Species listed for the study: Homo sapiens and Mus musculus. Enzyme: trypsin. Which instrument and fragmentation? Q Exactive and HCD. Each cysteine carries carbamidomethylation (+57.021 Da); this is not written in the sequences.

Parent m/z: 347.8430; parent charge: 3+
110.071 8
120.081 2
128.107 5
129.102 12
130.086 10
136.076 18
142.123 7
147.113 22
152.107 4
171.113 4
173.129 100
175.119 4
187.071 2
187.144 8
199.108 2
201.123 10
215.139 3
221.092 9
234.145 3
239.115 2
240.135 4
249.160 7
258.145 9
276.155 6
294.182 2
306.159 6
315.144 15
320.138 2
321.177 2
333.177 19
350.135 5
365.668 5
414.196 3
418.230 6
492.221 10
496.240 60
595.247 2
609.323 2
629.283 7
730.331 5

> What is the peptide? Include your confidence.
LTPTHGEMR [high, 99%]

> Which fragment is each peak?
315.144 y5++; 492.221 y4; 187.144 a2; 110.071 immonium H; 629.283 y5; 306.159 y2; 730.331 y6; 365.668 y6++; 175.119 y1; 414.196 y7++; 215.139 b2; 294.182 b3-H2O